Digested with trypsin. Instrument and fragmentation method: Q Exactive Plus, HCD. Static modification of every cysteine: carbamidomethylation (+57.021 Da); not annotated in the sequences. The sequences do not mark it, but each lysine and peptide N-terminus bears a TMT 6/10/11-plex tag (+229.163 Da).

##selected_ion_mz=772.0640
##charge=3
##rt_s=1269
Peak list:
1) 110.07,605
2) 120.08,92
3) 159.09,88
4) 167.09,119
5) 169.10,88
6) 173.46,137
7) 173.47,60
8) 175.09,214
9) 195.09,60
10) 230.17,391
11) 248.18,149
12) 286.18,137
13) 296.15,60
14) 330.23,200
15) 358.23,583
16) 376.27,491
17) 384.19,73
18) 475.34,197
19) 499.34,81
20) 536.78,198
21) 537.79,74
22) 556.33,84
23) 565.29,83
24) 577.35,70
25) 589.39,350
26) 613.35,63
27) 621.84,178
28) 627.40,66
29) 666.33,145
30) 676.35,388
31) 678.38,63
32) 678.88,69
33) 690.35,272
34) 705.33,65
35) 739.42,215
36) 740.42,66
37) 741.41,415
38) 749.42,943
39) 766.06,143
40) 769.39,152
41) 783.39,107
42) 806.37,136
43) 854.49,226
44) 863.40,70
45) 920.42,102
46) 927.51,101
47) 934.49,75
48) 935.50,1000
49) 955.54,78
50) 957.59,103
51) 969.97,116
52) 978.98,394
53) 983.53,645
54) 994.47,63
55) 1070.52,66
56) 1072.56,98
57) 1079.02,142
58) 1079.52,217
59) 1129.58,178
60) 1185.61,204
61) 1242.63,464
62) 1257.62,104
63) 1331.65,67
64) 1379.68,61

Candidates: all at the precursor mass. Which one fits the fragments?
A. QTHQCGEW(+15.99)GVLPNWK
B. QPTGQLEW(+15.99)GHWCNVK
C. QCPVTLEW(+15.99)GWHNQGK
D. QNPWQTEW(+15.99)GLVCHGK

Choice B (QPTGQLEW(+15.99)GHWCNVK). The b and y ion matches total 4 for A, 26 for B, 5 for C and 4 for D.

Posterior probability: 90%
Identified fragments: Imm-H at 110.07 | Imm-W at 159.09 | int. GH-CO at 167.09 | int. GH at 195.09 | tag ion at 230.17 | a1 at 330.23 | b1 at 358.23 | y1 at 376.27 | int. PTGQ at 384.19 | y2 at 475.34 | y6^2+ at 536.78 | b3 at 556.33 | y7^2+ at 565.29 | y3 at 589.39 | b4 at 613.35 | y8^2+ at 666.33 | b10^2+ at 690.35 | b5 at 741.41 | y4 at 749.42 | parent-H2O^3+ at 766.06 | b11^2+ at 783.39 | b6 at 854.49 | b12^2+ at 863.40 | b13^2+ at 920.42 | y5 at 935.50 | a7 at 955.54 | b14^2+ at 969.97 | y14^2+ at 978.98 | b7 at 983.53 | y6 at 1072.56 | y7 at 1129.58 | b8 at 1185.61 | b9 at 1242.63 | y8 at 1331.65 | b10 at 1379.68